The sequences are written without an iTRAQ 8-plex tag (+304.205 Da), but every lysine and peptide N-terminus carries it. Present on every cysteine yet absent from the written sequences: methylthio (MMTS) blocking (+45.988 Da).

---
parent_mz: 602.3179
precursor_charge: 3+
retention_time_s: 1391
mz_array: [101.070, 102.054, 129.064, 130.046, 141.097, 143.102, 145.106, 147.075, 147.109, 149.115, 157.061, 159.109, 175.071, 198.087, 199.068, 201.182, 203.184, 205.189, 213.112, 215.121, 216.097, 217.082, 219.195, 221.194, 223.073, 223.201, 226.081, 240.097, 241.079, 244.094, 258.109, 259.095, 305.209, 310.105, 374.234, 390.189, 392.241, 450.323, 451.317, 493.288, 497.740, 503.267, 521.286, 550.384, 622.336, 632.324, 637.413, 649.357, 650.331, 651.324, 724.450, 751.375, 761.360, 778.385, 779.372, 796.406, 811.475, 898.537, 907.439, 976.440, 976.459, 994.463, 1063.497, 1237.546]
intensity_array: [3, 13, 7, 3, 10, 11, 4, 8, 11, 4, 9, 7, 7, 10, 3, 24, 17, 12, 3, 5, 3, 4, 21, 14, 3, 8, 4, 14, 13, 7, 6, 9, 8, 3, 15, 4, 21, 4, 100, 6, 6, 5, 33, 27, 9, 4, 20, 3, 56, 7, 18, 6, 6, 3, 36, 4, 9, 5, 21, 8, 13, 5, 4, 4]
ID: SEEEQSSSSVK, probability 0.99
PTMs: only the fixed ones
Formula: C60[13C]14H125N19[15N]2O30
Calculated monoisotopic mass: 1803.9312 Da
Intensity explained: 63%
Protein match: Heterogeneous nuclear ribonucleoproteins C1/C2 (HNRNPC, P07910)
Location: 233-243
Neutral mass: 1803.932 Da
Residues the ladder does not order: none
Identified fragments: 451.317 y1, 650.331 b3, 779.372 b4, 521.286 b2, 550.384 y2, 907.439 b5, 392.241 b1, 637.413 y3, 724.450 y4, 240.097 int. EQ-H2O, 102.054 immonium E, 976.459 b6-H2O, 198.087 int. QS-H2O, 811.475 y5, 622.336 a3, 157.061 int. SS-H2O, 147.075 int. SS-CO, 175.071 int. SS, 258.109 int. EQ, 751.375 a4, 493.288 a2, 761.360 b4-H2O, 503.267 b2-H2O, 994.463 b6, 1237.546 b9-H2O, 632.324 b3-H2O, 1063.497 b7-H2O, 101.070 immonium Q, 216.097 int. QS

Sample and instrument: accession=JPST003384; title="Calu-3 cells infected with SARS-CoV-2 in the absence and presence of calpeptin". The sample is from Homo sapiens. Conditions of this sample: strain: Calu-3; material: cells. The proteins had been digested by trypsin. Spectrometer: TripleTOF 5600.